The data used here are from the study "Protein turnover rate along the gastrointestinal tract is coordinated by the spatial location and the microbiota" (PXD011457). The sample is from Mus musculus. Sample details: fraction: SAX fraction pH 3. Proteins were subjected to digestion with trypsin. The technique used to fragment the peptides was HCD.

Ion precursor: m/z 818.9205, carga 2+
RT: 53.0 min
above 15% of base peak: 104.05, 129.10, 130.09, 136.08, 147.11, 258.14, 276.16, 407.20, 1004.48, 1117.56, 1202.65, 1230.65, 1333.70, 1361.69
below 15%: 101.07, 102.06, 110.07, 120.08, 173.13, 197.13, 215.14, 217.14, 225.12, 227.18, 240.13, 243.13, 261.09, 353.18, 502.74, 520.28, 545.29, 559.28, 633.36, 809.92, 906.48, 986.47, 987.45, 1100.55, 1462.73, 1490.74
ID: ELQQRYADLLMEK
Confidence in the match: 99%
Could also be: none
Modifications: none
Precursor error: -1.6 ppm
Backbone bonds with an ion: 6 of 12
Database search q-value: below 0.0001
Order not fixed by the main ion series: E1-L2, Q3-D8
Annotation:
imm(Q) 101.07
a1+ 102.06
imm(M) 104.05
y1-H2O+ 129.10
y1-NH3+ 130.09
imm(Y) 136.08
y1+ 147.11
a2+ 215.14
b2-H2O+ 225.12
int. LL 227.18
b2+ 243.13
y2-H2O+ 258.14
int. ME 261.09
y2+ 276.16
b3-H2O+ 353.18
y3+ 407.20
b8++ 502.74
y4+ 520.28
b9++ 559.28
y5+ 633.36
parent-H2O++ 809.92
b8-H2O+ 986.47
b8-NH3+ 987.45
b8+ 1004.48
b9+ 1117.56
a10+ 1202.65
b10+ 1230.65
a11+ 1333.70
b11+ 1361.69
a12+ 1462.73
b12+ 1490.74